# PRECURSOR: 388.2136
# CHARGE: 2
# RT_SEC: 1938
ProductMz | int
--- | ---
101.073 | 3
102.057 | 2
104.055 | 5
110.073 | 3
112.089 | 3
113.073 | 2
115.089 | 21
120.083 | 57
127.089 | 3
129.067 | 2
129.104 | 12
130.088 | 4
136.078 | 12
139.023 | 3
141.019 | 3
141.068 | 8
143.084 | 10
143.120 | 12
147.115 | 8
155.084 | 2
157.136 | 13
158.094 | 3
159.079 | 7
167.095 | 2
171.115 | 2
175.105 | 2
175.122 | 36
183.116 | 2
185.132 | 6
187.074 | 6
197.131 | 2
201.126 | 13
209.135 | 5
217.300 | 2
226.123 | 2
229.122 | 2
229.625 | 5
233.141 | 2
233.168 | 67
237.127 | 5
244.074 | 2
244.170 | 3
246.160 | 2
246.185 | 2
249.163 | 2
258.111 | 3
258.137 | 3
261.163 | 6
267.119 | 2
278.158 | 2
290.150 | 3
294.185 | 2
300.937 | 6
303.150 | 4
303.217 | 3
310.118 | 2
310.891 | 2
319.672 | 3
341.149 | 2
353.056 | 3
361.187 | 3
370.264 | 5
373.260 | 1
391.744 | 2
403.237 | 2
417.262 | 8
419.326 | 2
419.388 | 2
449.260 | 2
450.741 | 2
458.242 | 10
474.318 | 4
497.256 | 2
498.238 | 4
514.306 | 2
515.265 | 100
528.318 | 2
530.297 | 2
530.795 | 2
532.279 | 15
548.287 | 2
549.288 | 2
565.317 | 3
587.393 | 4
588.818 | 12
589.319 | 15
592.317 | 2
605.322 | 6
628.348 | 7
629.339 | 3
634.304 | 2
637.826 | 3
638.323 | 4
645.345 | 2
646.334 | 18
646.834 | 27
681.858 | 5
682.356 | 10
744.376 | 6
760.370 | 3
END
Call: FIGPADR - 0.99
Molecular formula: C35H54N10O10 | Monoisotopic mass: 774.4024 Da | Matched intensity: 48% | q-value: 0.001 | Neutral mass: 774.413 Da | Order taken from the database: none
Peak assignments:
ion	m/z
y1	175.12
y2	290.15
y3	361.19
y4	458.24
y4++	229.63
y5	515.27
y5++	258.14
y6	628.35
b2	261.16
y1-NH3	158.09
y5-H2O	497.26
y5-NH3	498.24
a2	233.17
GP-CO internal	127.09
IG-CO internal	143.12
GP internal	155.08
AD-CO internal	159.08
IG internal	171.12
AD internal	187.07
GPA internal	226.12
GPAD internal	341.15
Imm-R-NH3	112.09
Imm-F	120.08

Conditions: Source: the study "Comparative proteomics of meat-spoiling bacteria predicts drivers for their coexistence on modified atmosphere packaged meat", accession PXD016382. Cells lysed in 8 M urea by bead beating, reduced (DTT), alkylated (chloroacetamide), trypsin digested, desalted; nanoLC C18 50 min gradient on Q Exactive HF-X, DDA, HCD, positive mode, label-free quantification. Sample details: material: bacterial cells; medium: meat simulation medium; time: exponential growth phase. Digestion was done with trypsin. The spectra come from Q Exactive HF-X, and fragmentation was by HCD.